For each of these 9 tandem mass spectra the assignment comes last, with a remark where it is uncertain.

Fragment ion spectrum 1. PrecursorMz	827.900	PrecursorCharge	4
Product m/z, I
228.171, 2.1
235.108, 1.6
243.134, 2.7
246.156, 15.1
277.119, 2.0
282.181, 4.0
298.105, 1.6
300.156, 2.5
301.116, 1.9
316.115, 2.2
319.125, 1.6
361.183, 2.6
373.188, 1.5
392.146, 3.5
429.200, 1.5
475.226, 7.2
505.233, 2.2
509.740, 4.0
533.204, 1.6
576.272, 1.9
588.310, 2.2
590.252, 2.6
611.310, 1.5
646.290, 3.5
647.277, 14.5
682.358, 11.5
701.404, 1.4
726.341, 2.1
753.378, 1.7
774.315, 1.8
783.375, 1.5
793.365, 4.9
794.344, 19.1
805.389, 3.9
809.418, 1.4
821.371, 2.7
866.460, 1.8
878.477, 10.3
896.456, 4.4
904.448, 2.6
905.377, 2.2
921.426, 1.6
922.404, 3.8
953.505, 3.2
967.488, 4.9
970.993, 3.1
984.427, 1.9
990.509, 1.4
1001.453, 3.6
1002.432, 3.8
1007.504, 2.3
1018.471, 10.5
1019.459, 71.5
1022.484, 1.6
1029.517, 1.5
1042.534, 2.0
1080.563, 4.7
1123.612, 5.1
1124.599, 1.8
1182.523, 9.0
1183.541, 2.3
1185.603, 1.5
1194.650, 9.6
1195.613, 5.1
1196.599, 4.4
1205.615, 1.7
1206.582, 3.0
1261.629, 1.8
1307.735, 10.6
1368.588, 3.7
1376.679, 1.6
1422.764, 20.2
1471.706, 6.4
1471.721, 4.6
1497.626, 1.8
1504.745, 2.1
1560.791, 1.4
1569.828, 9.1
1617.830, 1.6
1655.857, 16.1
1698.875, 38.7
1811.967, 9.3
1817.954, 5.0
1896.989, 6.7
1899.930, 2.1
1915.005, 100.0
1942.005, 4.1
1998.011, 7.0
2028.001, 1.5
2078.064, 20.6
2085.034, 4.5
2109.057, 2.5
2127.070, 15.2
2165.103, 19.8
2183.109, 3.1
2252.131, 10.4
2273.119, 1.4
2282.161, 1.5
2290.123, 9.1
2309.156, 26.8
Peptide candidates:
1. VKPIRDEDGLAIDFEIEGEYPQFGN[Deamidated]NDAR [high, 95%]
2. VKPIRDEDGLAIDFEIEGEYPQFGNN[Deamidated]DAR [very low, 5%]
Same sequence; the site is what is uncertain.
Mods: deamidation on N25
Matched intensity: 48%
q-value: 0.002
Annotated peaks, assuming the first: 228.171: b2 | 243.134: int(EI) | 246.156: y2 | 277.119: int(FE) | 298.105: int(EGE-H2O) | 300.156: int(AID) | 301.116: int(NDA) | 316.115: int(EGE) | 361.183: y3 | 373.188: int(PQF) | 392.146: int(DFE) | 429.200: int(EIEG) | 475.226: y4 | 505.233: int(IDFE) | 590.252: y5 | 647.277: y6 | 726.341: int(PIRDED) | 794.344: y7 | 905.377: y8-NH3 | 922.404: y8 | 953.505: b8 | 970.993: b17++ | 990.509: b18-H2O++ | 1001.453: y9-H2O | 1002.432: y9-NH3 | 1019.459: y9 | 1123.612: b10 | 1182.523: y10 | 1194.650: b11 | 1307.735: b12 | 1368.588: y12 | 1422.764: b13 | 1497.626: y13 | 1569.828: b14 | 1698.875: b15 | 1811.967: b16 | 1998.011: b18 | 2109.057: b19-H2O | 2127.070: b19 | 2273.119: b20-NH3 | 2290.123: b20

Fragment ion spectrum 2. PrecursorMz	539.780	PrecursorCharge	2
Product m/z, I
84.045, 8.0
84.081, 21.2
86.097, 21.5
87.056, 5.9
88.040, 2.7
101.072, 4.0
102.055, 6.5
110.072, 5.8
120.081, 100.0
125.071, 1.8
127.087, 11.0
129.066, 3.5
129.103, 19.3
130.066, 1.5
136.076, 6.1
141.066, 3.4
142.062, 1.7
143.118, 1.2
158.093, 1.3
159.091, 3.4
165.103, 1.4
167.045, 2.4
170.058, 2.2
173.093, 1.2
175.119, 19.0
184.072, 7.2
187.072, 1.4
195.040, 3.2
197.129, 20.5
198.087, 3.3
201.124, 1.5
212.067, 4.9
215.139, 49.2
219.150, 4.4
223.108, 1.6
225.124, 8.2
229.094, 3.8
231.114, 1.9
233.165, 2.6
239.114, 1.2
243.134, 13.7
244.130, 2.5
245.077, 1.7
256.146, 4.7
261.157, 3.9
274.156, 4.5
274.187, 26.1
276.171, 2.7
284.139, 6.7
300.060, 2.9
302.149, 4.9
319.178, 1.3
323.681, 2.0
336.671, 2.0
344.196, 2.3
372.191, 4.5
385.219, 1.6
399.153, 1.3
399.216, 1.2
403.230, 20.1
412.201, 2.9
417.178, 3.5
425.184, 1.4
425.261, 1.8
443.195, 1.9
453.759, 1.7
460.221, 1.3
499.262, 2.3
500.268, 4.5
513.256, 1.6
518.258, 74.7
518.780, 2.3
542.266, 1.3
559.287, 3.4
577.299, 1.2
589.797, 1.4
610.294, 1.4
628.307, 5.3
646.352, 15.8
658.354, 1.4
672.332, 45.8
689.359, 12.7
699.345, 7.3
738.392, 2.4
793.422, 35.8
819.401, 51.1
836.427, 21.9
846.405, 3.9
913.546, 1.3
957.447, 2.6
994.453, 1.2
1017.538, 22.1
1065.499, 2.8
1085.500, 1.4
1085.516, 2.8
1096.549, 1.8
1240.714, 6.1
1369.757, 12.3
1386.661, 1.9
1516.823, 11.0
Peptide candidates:
1. ELFK[Carbamyl]DEVR [high, 90%]
Mods: carbamylation on K4
Matched intensity: 57%
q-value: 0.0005
Annotated peaks: 84.045: imm. E-H2O | 86.097: imm. L/I | 88.040: imm. D | 102.055: a1 | 120.081: imm. F | 158.093: y1-NH3 | 175.119: y1 | 215.139: a2 | 225.124: b2-H2O | 243.134: b2 | 245.077: int(DE) | 274.187: y2 | 319.178: int(FK[Carbamyl]) | 336.671: y5-NH3++ | 372.191: b3-H2O | 385.219: y3-H2O | 403.230: y3 | 518.258: y4 | 672.332: y5-NH3 | 689.359: y5 | 819.401: y6-NH3 | 836.427: y6

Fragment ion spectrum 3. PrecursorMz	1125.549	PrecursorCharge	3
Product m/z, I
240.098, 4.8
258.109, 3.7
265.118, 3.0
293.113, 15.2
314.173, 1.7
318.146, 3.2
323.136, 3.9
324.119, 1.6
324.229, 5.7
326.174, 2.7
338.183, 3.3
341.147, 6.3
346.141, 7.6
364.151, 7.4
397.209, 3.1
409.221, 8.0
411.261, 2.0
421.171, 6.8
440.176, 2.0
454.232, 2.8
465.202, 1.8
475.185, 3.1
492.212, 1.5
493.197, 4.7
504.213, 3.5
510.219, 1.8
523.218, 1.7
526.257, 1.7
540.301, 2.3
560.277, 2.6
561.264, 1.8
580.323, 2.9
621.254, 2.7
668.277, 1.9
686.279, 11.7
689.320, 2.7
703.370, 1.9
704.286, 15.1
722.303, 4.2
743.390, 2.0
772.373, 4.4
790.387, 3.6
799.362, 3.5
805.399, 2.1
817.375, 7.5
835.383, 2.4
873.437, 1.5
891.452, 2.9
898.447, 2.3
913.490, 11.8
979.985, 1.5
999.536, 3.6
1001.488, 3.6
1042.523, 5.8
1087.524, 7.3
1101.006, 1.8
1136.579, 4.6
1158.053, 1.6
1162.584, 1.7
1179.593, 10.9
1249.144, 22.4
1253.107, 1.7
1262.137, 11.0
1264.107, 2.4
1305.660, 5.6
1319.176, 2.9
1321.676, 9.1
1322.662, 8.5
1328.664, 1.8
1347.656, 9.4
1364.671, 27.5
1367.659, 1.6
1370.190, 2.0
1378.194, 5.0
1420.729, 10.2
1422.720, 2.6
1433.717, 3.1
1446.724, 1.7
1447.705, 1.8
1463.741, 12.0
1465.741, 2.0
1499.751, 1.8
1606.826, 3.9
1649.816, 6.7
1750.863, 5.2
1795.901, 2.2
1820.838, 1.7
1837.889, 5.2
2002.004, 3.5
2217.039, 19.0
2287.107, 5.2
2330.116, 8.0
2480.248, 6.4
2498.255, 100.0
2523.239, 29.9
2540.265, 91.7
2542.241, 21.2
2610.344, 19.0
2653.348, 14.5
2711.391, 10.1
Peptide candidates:
1. EAYEQTLPLLSEYSTWVGQHEGLYK[Carbamyl]AYR [high, 90%]
Mods: carbamylation on K25
Matched intensity: 52%
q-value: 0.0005
Annotated peaks: 240.098: int(EQ-H2O) | 258.109: int(EQ) | 265.118: int(YE-CO) | 293.113: int(YE) | 324.229: int(LPL) | 338.183: y2 | 346.141: b3-H2O | 364.151: b3 | 409.221: y3 | 411.261: int(PLLS) | 421.171: int(YEQ) | 465.202: a4 | 475.185: b4-H2O | 492.212: int(AYEQ) | 493.197: b4 | 540.301: int(PLLSE) | 580.323: y4 | 621.254: b5 | 703.370: int(PLLSEY) | 704.286: b6-H2O | 722.303: b6 | 743.390: y5 | 817.375: b7-H2O | 835.383: b7 | 913.490: y7 | 1042.523: y8 | 1158.053: b20-H2O++ | 1179.593: y9 | 1262.137: y21-NH3++ | 1347.656: y11-NH3 | 1364.671: y11 | 1446.724: y12-NH3 | 1463.741: y12 | 1649.816: y13 | 1750.863: y14 | 1837.889: y15 | 2217.039: y18 | 2330.116: y19 | 2523.239: y21-NH3 | 2540.265: y21 | 2653.348: y22

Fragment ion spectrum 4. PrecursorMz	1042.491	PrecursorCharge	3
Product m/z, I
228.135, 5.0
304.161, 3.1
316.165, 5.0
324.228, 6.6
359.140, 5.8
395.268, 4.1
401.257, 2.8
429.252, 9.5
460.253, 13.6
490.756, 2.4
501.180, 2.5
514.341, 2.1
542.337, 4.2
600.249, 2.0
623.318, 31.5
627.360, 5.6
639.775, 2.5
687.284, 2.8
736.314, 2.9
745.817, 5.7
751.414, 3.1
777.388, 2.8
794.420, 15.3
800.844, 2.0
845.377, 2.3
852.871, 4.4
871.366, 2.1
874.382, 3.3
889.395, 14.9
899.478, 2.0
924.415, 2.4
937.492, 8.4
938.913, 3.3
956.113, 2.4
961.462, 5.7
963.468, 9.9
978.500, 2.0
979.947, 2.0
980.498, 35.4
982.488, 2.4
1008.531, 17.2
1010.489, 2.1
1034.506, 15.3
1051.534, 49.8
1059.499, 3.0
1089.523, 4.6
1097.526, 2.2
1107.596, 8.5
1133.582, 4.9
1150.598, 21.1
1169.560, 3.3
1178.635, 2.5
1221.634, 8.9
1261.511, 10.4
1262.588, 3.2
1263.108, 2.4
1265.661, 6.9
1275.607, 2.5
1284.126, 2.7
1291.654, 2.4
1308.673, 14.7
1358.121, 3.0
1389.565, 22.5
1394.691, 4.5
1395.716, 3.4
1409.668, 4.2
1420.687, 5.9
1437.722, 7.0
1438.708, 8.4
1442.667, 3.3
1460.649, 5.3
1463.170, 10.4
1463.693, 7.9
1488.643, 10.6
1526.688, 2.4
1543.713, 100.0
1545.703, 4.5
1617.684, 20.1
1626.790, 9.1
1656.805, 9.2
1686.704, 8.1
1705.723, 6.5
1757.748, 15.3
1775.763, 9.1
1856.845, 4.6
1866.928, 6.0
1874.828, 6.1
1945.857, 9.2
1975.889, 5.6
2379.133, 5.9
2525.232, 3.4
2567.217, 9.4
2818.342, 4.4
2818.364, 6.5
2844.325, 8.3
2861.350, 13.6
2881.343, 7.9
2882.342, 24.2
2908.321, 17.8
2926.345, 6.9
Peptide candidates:
1. VTPNM[Oxidation]STWRPC[Carbamidomethyl]DQVESAVAWK[Carbamyl]YGVER [high, 90%]
Mods: oxidation on M5, carbamidomethylation on C11 and carbamylation on K21
Matched intensity: 39%
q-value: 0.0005
Annotated peaks: 304.161: y2 | 359.140: int(PNM[Oxidation]) | 460.253: y4 | 490.756: y7++ | 501.180: int(PC[Carbamidomethyl]DQ) | 600.249: int(PC[Carbamidomethyl]DQV) | 623.318: y5 | 777.388: y6-NH3 | 794.420: y6 | 961.462: y16-H2O++ | 963.468: y7-NH3 | 980.498: y7 | 1034.506: y8-NH3 | 1051.534: y8 | 1089.523: b9 | 1133.582: y9-NH3 | 1150.598: y9 | 1169.560: b10-NH3 | 1221.634: y10 | 1275.607: y21-NH3++ | 1284.126: y21++ | 1291.654: y11-NH3 | 1308.673: y11 | 1420.687: y12-NH3 | 1437.722: y12 | 1463.170: y24++ | 1975.889: b17 | 2379.133: y19 | 2567.217: y21 | 2861.350: y24-CH4SO | 2908.321: y24-NH3

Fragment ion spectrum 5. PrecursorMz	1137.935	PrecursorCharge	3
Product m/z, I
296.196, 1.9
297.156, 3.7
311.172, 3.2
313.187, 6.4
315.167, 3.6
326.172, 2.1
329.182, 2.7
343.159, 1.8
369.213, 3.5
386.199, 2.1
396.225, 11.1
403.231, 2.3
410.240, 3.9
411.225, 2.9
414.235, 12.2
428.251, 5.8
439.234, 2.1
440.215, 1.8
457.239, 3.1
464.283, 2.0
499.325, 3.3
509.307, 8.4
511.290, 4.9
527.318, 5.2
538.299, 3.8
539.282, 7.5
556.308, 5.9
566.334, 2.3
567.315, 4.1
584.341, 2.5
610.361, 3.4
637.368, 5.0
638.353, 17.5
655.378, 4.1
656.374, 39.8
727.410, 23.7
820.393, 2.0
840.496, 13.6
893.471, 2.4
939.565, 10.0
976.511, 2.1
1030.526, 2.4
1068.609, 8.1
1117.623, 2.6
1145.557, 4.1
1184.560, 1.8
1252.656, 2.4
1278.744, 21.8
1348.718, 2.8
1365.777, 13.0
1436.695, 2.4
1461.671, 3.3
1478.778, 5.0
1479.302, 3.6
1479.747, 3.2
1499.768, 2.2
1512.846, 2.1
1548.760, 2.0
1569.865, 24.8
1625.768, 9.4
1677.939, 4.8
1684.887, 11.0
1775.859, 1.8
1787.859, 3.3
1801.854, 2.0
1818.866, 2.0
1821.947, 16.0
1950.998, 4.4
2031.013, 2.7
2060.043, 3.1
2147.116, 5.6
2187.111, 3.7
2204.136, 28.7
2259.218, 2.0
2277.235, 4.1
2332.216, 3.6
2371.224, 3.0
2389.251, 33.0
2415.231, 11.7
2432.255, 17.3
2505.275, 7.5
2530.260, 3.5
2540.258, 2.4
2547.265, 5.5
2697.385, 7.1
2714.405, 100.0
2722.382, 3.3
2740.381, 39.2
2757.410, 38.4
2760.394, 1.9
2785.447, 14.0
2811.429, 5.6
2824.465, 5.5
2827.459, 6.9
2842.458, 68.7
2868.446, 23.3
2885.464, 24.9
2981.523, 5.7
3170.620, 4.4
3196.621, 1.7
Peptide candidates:
1. VVNTLGAPIDGK[Carbamyl]GPVEHDGFSPIEVIAPGVIDR [high, 90%]
Mods: carbamylation on K12
Matched intensity: 57%
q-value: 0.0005
Annotated peaks: 297.156: int(VNT-H2O) | 311.172: int(NTL-H2O) | 313.187: b3 | 315.167: int(VNT) | 326.172: int(PID) | 329.182: int(NTL) | 386.199: y3-NH3 | 396.225: b4-H2O | 403.231: y3 | 414.235: b4 | 428.251: int(VNTL) | 457.239: int(IDGK[Carbamyl]) | 499.325: a5 | 509.307: b5-H2O | 527.318: b5 | 566.334: b6-H2O | 567.315: b6-NH3 | 584.341: b6 | 637.368: b7-H2O | 638.353: b7-NH3 | 655.378: b7 | 656.374: y6 | 727.410: y7 | 840.496: y8 | 939.565: y9 | 1068.609: y10 | 1278.744: y12 | 1365.777: y13 | 1512.846: y14 | 1569.865: y15 | 1684.887: y16 | 1821.947: y17 | 1950.998: y18 | 2147.116: y20 | 2187.111: y21-NH3 | 2204.136: y21 | 2415.231: y23-NH3 | 2432.255: y23 | 2530.260: y24-NH3 | 2547.265: y24 | 2740.381: y26-NH3 | 2757.410: y26 | 2811.429: y27-NH3 | 2868.446: y28-NH3 | 2885.464: y28 | 2981.523: y29-NH3 | 3196.621: y31-NH3

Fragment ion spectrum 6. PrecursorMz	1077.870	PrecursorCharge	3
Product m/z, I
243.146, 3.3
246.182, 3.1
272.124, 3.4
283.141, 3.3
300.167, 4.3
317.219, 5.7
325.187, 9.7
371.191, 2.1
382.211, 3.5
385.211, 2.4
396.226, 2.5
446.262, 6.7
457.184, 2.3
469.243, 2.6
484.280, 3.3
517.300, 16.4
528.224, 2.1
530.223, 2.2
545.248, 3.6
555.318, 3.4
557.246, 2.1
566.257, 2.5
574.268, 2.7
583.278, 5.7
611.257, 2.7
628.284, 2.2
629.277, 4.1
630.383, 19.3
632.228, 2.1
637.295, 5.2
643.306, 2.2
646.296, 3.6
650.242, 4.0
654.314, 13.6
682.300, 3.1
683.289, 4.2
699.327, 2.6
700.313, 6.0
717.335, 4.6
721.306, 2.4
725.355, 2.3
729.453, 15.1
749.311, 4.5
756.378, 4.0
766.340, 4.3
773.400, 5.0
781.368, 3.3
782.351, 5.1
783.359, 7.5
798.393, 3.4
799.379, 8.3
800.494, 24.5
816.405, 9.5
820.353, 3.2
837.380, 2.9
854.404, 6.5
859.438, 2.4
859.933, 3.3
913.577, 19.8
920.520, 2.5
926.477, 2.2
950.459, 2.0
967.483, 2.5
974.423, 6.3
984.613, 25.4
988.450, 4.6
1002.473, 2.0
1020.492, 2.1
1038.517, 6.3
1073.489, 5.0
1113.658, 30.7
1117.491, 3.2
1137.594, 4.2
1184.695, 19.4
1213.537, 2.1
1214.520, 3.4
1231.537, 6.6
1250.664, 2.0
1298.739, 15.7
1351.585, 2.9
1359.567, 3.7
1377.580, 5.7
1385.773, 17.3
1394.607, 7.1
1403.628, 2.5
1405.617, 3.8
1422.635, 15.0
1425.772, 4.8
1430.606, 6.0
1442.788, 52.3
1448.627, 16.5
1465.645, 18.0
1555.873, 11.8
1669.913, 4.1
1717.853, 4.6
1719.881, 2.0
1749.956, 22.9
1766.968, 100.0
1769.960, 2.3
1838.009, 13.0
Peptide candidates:
1. AK[Carbamyl]GMNTAVGDEGGYAPNLGSNAEALAVIAEAVK [high, 90%]
Mods: carbamylation on K2
Matched intensity: 75%
Annotated peaks: 243.146: b2 | 246.182: y2 | 272.124: int(VGD) | 283.141: b3-NH3 | 300.167: b3 | 317.219: y3 | 325.187: int(PNL) | 371.191: int(AEAV) | 382.211: int(PNLG) | 385.211: int(AEAL) | 396.226: int(APNL) | 446.262: y4 | 469.243: int(PNLGS) | 517.300: y5 | 528.224: b5-NH3 | 545.248: b5 | 628.284: b6-H2O | 629.277: b6-NH3 | 630.383: y6 | 646.296: b6 | 699.327: b7-H2O | 700.313: b7-NH3 | 717.335: b7 | 729.453: y7 | 798.393: b8-H2O | 799.379: b8-NH3 | 800.494: y8 | 816.405: b8 | 913.577: y9 | 984.613: y10 | 988.450: b10 | 1113.658: y11 | 1117.491: b11 | 1184.695: y12 | 1213.537: b13-H2O | 1214.520: b13-NH3 | 1231.537: b13 | 1298.739: y13 | 1377.580: b14-NH3 | 1385.773: y14 | 1394.607: b14 | 1425.772: y15-NH3 | 1442.788: y15 | 1448.627: b15-NH3 | 1465.645: b15 | 1555.873: y16 | 1669.913: y17 | 1749.956: y18-NH3 | 1766.968: y18 | 1838.009: y19

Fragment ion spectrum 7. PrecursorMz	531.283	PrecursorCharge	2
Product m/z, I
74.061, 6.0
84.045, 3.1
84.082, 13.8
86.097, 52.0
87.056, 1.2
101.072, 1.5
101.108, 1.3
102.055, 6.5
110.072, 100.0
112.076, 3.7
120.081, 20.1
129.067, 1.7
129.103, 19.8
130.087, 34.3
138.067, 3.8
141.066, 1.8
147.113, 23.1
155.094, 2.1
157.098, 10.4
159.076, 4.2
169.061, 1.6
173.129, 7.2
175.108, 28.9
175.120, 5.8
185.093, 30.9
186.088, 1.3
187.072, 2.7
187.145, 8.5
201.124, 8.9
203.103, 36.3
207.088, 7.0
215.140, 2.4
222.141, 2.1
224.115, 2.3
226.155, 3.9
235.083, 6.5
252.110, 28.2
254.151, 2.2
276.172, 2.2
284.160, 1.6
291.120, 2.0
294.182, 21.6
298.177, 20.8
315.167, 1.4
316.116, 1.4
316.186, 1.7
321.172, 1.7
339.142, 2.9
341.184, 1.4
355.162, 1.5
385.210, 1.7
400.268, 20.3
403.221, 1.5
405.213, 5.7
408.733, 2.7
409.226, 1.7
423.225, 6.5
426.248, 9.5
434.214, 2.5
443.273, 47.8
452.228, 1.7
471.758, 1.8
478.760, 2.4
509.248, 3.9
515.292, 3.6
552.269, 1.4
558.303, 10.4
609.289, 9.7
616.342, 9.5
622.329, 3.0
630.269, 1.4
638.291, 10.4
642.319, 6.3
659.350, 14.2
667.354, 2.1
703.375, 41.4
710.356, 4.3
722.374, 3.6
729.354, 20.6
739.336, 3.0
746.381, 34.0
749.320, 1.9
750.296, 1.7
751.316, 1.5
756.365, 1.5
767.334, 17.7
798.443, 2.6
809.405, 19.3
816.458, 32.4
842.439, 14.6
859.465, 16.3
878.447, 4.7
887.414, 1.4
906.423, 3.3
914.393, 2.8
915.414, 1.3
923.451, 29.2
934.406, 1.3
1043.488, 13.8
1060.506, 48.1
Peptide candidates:
1. TTLSTDPK[Carbamyl]R [high, 90%]
Mods: carbamylation on K8
Matched intensity: 34%
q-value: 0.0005
Annotated peaks: 74.061: a1 | 86.097: imm. L/I | 175.108: a2 | 175.120: y1 | 185.093: b2-H2O | 203.103: b2 | 298.177: b3-H2O | 316.186: b3 | 321.172: y5-H2O++ | 385.210: b4-H2O | 403.221: b4 | 426.248: y3-NH3 | 443.273: y3 | 471.758: y8-H2O++ | 558.303: y4 | 642.319: y5-NH3 | 659.350: y5 | 729.354: y6-NH3 | 746.381: y6 | 842.439: y7-NH3 | 859.465: y7

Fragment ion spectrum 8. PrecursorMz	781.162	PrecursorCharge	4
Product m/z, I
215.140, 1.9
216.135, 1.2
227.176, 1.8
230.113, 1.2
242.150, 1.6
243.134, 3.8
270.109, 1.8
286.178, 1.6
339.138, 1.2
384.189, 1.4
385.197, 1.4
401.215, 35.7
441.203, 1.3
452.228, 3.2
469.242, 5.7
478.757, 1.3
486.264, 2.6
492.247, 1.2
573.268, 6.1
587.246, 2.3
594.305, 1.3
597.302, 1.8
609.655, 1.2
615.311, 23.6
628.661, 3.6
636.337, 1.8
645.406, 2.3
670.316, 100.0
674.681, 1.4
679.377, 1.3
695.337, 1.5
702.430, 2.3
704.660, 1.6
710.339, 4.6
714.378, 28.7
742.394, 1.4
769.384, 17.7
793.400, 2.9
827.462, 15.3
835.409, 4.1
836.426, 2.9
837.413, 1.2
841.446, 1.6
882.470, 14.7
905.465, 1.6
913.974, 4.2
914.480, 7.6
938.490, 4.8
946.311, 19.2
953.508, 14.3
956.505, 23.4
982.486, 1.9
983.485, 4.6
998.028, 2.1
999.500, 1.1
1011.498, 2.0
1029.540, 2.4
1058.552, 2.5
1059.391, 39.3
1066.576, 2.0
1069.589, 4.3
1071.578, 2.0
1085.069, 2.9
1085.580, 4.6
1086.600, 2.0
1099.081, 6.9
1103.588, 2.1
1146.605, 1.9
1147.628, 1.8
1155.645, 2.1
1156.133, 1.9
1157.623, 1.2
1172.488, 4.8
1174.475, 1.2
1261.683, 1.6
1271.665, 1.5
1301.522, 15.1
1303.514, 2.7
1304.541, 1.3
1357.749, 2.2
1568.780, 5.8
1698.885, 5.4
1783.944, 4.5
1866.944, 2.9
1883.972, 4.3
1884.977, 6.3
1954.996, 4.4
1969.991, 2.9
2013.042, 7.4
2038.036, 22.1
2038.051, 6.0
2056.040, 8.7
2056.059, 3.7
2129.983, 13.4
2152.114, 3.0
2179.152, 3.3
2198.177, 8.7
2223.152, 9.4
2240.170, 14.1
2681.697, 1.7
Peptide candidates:
1. SKSDVFHLGLTK[Carbamyl]NDLQGATLAIVPGDPER [moderate, 70%]
2. anything else [very low, 30%]
Annotated peaks: 215.140: int(LT) | 216.135: b2 | 230.113: int(GAT) | 242.150: int(LQ) | 270.109: int(PGD) | 286.178: int(ATL) | 384.189: y3-NH3 | 385.197: y7++ | 401.215: y3 | 573.268: y5 | 609.655: b16+++ | 628.661: b17+++ | 670.316: y6 | 769.384: y7 | 793.400: b14++ | 882.470: y8 | 905.465: b16-NH3++ | 913.974: b16++ | 914.480: b8 | 953.508: y9 | 1085.069: b20++ | 1085.580: b20++ iso1 | 1568.780: b14-NH3 | 1698.885: b15 | 1866.944: b17-NH3 | 1883.972: b17 | 1884.977: b17 iso1 | 1954.996: b18 | 2038.036: b19-H2O | 2038.051: y19 | 2056.040: b19 | 2152.114: b20-NH3 | 2223.152: b21-NH3 | 2240.170: b21

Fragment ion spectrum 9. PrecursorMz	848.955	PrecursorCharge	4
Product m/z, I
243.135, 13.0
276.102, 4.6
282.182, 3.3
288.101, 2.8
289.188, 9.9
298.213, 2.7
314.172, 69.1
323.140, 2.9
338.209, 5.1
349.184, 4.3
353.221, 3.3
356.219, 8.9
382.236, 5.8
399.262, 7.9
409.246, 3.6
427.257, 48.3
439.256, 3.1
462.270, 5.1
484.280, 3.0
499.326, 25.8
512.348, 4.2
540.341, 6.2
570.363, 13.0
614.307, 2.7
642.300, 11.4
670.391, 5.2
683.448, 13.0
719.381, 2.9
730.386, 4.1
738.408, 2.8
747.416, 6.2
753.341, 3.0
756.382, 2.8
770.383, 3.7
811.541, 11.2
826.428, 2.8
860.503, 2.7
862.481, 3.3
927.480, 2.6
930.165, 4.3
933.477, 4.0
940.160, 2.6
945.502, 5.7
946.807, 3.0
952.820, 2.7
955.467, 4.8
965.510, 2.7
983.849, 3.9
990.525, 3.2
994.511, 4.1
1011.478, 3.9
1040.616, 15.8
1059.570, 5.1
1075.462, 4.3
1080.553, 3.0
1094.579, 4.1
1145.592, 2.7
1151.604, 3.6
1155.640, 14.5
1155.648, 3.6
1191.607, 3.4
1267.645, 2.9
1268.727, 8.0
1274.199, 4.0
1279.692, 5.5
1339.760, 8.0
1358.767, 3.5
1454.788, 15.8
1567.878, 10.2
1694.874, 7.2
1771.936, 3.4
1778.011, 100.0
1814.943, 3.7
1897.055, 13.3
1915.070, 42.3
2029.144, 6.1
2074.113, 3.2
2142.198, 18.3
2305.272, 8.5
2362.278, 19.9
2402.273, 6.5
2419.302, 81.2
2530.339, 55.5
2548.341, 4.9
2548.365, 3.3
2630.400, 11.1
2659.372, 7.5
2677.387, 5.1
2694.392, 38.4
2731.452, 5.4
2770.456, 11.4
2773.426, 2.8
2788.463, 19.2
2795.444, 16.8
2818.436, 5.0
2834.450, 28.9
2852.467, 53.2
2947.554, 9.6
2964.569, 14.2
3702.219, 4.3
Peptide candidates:
1. AIELLGTM[Oxidation]QGGYNIHPLIDALDNDKLAPIAAK at M+1 [very high, 99%]
Mods: oxidation on M8
Matched intensity: 78%
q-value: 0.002
Annotated peaks: 243.135: int(IE) | 276.102: int(M[Oxidation]Q) | 282.182: int(LAP) | 289.188: y3 | 314.172: b3 | 338.209: int(IEL-H2O) | 353.221: int(APIA) | 356.219: int(IEL) | 399.262: a4 | 409.246: b4-H2O | 427.257: b4 | 439.256: int(PLID) | 499.326: y5 | 512.348: a5 | 540.341: b5 | 570.363: y6 | 670.391: y13++ | 683.448: y7 | 719.381: y14-NH3++ | 811.541: y8 | 1040.616: y10 | 1155.640: y11 | 1268.727: y12 | 1339.760: y13 | 1454.788: y14 | 1567.878: y15 | 1778.011: y17 | 1897.055: y18-H2O | 1915.070: y18 | 2142.198: y20 | 2305.272: y21 | 2362.278: y22 | 2402.273: y23-NH3 | 2419.302: y23 | 2530.339: y24-NH3 | 2630.400: y25-CH4SO | 2677.387: y25-NH3 | 2694.392: y25 | 2731.452: y26-CH4SO | 2788.463: y27-CH4SO | 2795.444: y26 | 2834.450: y27-H2O | 2852.467: y27 | 2947.554: y28-H2O

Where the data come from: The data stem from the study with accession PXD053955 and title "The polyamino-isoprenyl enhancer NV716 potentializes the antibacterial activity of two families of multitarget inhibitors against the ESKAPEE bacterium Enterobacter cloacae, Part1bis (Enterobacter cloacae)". Sample origin: Enterobacter cloacae. Peptides were generated by digestion with trypsin. Instrument of acquisition: Q Exactive Plus. Multiply charged fragments may be listed at their singly charged m/z, since the data were charge-deconvoluted.